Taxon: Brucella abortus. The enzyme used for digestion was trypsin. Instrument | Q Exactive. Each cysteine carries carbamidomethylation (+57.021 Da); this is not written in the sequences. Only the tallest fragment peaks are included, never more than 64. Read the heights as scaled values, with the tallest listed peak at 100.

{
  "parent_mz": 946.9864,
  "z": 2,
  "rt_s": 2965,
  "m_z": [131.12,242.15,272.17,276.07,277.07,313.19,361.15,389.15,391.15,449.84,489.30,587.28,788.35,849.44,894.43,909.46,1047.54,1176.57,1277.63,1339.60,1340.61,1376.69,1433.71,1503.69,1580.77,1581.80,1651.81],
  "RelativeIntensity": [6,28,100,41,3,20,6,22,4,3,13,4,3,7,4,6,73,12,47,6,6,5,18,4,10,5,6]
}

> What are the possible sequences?
- LQAFGVTEPTSGTDTGALK: high, 99%

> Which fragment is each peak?
- 242.15: b2
- 313.19: b3
- 489.30: y5
- 849.44: y9
- 1047.54: y11
- 1176.57: y12
- 1277.63: y13
- 1376.69: y14
- 1433.71: y15
- 1580.77: y16
- 1651.81: y17

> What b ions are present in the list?
b2 and b3.

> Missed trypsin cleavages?
No.

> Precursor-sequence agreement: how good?
The calculated m/z equals 946.9836; accordingly, the error equals +2.9 ppm.